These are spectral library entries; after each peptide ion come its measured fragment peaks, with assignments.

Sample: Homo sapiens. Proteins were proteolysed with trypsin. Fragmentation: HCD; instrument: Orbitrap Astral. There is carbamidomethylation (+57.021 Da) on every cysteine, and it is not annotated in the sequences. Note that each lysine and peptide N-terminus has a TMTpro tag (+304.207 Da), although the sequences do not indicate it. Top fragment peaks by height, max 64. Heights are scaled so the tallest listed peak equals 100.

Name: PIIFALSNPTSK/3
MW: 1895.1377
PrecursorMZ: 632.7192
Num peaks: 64
120.080 69 immonium F
136.075 4
158.092 4
171.113 17 internal-PT-CO
173.128 4
195.077 3
199.108 8 internal-PT
230.169 10
233.178 10
254.148 4
269.678 4 y2²⁺
279.186 3
305.213 15 tag ion
314.721 13
325.194 4
347.180 4
359.729 3 y4-H2O²⁺
368.728 10 y4²⁺
388.255 30
388.286 4
390.712 4
393.222 4
395.209 3
409.229 4
420.242 4
423.779 8
426.767 3
451.320 24 y1
457.264 4
474.337 4
487.359 6 a2
507.288 4
507.820 3
515.352 56 b2
524.331 4
538.353 42 y2
542.728 4
580.855 4
598.390 3
600.438 7 a3
624.325 6
627.714 5
628.434 100 b3
639.398 30 y3
649.383 11
654.671 4
671.892 4
718.445 8 y4-H2O
736.449 41 y4
747.521 4
748.510 3
759.203 10
773.400 8
775.501 37 b4
846.542 29 b5
850.491 8 y5
853.165 7
861.463 5
870.852 5
920.458 5
937.523 4 y6
959.626 13 b6
1047.664 7
1077.012 11
Chance of being right: 0.99

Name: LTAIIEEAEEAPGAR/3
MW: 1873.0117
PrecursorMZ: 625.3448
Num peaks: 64
136.075 21
197.128 26
243.135 18
323.224 24
352.238 18
383.202 23 y4-NH3
400.231 43 y4
444.723 14
451.317 33
471.266 15 y5
508.833 26
518.312 20
519.344 17 b2
543.826 15
565.288 15
581.358 14
590.382 51 b3
614.321 19
637.356 17
659.967 19
684.899 16
703.468 63 b4
710.836 15
744.138 16
754.661 18
792.896 17
800.391 24 y8
816.549 16 b5
840.812 17
880.466 19
898.834 27
907.044 14
925.488 18
929.427 32 y9
940.138 33
940.474 100
948.960 17
949.441 14
951.776 21
956.038 15
971.562 25
977.188 18
981.450 20
983.270 18
983.500 22
1010.498 14
1022.740 24
1034.146 19
1037.631 15
1043.574 25
1068.877 14
1068.993 22
1072.782 18
1123.223 14
1158.218 22
1177.274 20
1187.500 22
1200.897 23
1296.336 15
1332.514 14
1341.140 19
1383.307 15
1387.117 17
1740.031 21
Chance of being right: 0.99

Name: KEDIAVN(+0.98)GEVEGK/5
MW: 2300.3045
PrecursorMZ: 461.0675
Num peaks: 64
110.071 20
169.061 5 internal-GE-H2O
173.055 11 internal-N(+0.98)G
187.071 8 internal-GE
194.648 8
226.163 16 y1²⁺
229.118 6 internal-DI
230.171 6
246.508 5
254.673 8 y2²⁺
286.139 5 internal-AVN(+0.98)
302.098 24 internal-N(+0.98)GE
305.213 18 tag ion
310.192 8 y3-H2O²⁺
322.242 8
323.224 12
368.760 9
373.172 10
383.157 6
389.243 4
401.167 16 internal-VN(+0.98)GE
407.590 5
411.747 6
450.034 6
451.320 31 y1
485.814 20
490.796 15
491.295 100 b3²⁺
496.443 9
507.339 11
508.342 82 y2
509.304 8
519.274 6 y7²⁺
533.840 11
542.353 6
547.840 39 b4²⁺
554.998 5
561.334 7
562.674 5
567.832 4
568.808 15 y8²⁺
569.365 5
571.979 5
583.356 81 b5²⁺
604.828 5
617.337 5
619.377 8 y3-H2O
622.389 14
632.889 32 b6²⁺
633.400 7
637.384 28 y3
690.401 5 b7²⁺
718.911 14 b8²⁺
721.772 6
736.406 6
736.459 10 y4
742.499 5
749.898 7
775.439 10
783.434 48 b9²⁺
824.465 6 b10-NH3²⁺
826.480 6
832.966 6 b10²⁺
985.781 7
Chance of being right: 0.98

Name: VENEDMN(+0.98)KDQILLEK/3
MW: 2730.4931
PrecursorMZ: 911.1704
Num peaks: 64
115.086 25
213.087 21
219.145 16
234.183 28
243.118 25
293.193 17
305.212 17 tag ion
323.203 35
355.182 47
357.179 31
371.169 32
380.137 26
403.298 20
426.244 20
433.143 13
438.183 23
451.329 19 y1
468.186 24
534.327 25
580.362 61 y2
599.306 66
601.195 22
621.304 20
632.789 43
645.425 23
653.413 21
666.849 30
680.391 20
697.406 30
724.432 45
776.421 48 b4
819.449 30
824.906 63
842.925 48 b9²⁺
854.513 20
889.490 55
892.948 22
903.915 78
906.173 100
906.951 42 b10²⁺
921.038 63 y10²⁺
931.435 26
953.393 29
1025.021 45
1026.509 38
1044.557 16
1047.666 16 y6
1060.518 25
1102.441 24
1138.504 30
1151.520 49
1194.528 36
1268.166 43
1333.586 20
1380.622 19
1408.662 29
1434.678 33
1438.889 56
1517.639 21
1594.994 19 y8
1677.399 26
1684.846 13 b9
1701.908 22
1711.824 19
Chance of being right: 0.95